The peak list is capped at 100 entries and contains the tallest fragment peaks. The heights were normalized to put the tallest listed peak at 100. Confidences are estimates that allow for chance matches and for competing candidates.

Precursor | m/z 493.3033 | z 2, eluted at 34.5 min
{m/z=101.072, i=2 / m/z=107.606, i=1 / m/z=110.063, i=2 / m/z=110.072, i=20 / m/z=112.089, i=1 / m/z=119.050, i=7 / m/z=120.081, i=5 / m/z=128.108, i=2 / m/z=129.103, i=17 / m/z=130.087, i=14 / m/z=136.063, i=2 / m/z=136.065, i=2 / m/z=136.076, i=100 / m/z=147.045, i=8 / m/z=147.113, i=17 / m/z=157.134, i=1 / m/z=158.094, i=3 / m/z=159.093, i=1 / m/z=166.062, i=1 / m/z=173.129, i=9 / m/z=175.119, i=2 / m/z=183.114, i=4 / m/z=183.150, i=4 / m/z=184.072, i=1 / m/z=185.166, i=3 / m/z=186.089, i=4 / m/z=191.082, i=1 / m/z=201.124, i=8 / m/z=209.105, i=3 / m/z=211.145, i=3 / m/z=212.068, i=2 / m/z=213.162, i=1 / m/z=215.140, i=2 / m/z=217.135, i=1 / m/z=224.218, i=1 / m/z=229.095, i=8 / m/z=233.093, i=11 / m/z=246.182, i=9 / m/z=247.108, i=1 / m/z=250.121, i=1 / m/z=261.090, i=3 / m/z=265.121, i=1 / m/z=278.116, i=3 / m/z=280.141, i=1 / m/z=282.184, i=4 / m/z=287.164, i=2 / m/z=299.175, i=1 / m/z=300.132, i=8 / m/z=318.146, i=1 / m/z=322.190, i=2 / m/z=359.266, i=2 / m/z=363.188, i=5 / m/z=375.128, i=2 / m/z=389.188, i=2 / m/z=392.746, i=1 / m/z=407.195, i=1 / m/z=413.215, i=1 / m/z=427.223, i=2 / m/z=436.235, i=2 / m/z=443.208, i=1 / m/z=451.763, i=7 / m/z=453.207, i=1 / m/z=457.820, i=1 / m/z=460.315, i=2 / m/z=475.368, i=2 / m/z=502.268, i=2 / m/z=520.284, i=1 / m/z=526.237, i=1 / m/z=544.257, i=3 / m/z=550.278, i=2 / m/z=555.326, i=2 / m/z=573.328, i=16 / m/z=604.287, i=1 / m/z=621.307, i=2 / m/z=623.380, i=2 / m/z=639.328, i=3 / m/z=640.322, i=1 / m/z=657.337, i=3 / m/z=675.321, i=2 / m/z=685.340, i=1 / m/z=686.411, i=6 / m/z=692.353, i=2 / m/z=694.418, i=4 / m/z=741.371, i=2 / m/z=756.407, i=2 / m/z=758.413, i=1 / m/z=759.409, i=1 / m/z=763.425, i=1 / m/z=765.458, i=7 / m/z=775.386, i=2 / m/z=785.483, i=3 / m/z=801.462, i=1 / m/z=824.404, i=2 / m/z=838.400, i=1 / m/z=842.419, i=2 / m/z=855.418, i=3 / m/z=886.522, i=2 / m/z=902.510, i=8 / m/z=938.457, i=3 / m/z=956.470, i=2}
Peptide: VTVIPITDK (firm, 99%)
Mods: none
Calculated monoisotopic mass: 984.5855 Da
Precursor error: +6.6 ppm
Explained intensity: 24%
Bond coverage: 6 of 8
Organism: Saccharomyces cerevisiae
Measured neutral mass: 984.592 Da
Residues whose order the peaks leave open: P5-I6, T7-D8
Explained peaks: 129.103 [y1-H2O]; 147.113 [y1]; 573.328 [y5]; 130.087 [y1-NH3]; 173.129 [a2]; 201.124 [b2]; 686.411 [y6]; 363.188 [y3]; 282.184 [b3-H2O]; 183.114 [b2-H2O]; 785.483 [y7]; 886.522 [y8]; 427.223 [internal-PITD]; 287.164 [y5 2+]

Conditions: The sample comes from Saccharomyces cerevisiae. Recorded for this sample: material: mitochondria; genotype: fmp40 deletion; method: Orbitrap Exploris 480, DDA positive mode. The digesting enzyme was trypsin. Fragmentation technique: HCD.